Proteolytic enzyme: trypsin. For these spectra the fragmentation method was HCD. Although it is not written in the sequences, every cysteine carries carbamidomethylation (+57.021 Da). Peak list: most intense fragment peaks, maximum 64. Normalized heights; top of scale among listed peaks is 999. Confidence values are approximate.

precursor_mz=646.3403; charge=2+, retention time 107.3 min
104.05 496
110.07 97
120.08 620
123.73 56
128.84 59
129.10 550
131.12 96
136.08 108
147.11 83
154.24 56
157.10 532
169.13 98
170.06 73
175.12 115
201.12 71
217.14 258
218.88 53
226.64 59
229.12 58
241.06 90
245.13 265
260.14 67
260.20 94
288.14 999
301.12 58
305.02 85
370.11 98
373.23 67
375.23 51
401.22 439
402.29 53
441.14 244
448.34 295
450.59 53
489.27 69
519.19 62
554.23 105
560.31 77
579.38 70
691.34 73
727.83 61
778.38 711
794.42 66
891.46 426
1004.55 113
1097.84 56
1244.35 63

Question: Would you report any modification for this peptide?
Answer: Yes. Reportable: carbamylation on the N-terminus.

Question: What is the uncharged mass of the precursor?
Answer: Taking the proton mass 1.00728 off the m/z and then multiplying by 2 gives 1290.666 Da.

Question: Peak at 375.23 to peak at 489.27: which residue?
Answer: With a residue mass of 114.04, asparagine (N) matches the gap of 114.04.

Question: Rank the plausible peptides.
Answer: [+43.0058]-LMLISMANDLK [99%]

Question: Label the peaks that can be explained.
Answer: immonium M = 104.05 | a1 = 129.10 | y1 = 147.11 | b1 = 157.10 | int IS = 201.12 | int ML-CO = 217.14 | int DL = 229.12 | int ML = 245.13 | a2 = 260.14 | y2 = 260.20 | b2 = 288.14 | int AND = 301.12 | a3 = 373.23 | y3 = 375.23 | b3 = 401.22 | y4 = 489.27 | y5 = 560.31 | y6 = 691.34 | y7 = 778.38 | y8 = 891.46 | y9 = 1004.55

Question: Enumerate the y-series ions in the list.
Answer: y1, y2, y3, y4, y5, y6, y7, y8 and y9.

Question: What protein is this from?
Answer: Dehydrogenase/reductase SDR family member 7 (DHRS7, Q9Y394), residues 272 to 282.